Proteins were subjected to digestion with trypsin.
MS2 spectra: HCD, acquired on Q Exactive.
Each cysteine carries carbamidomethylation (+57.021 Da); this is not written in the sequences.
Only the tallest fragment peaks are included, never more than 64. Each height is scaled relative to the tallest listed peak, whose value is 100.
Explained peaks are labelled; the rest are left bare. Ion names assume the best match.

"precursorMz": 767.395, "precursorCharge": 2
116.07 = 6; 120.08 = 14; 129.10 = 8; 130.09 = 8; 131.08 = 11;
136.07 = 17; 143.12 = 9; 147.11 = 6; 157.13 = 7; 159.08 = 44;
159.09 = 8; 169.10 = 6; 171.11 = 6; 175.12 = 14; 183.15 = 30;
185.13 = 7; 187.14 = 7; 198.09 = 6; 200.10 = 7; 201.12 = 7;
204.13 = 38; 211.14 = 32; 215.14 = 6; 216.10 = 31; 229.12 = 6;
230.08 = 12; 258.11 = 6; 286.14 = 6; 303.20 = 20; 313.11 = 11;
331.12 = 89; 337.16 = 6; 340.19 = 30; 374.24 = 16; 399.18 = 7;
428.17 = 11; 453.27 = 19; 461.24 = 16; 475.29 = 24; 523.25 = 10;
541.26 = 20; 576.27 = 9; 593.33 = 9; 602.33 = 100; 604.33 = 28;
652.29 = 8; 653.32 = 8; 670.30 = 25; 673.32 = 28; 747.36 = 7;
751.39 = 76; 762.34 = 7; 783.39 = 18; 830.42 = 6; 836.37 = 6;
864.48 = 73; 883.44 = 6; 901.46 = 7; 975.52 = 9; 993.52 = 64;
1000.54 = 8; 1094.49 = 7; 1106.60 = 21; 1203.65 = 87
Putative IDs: unknown
Precursor neutral mass: 1532.775 Da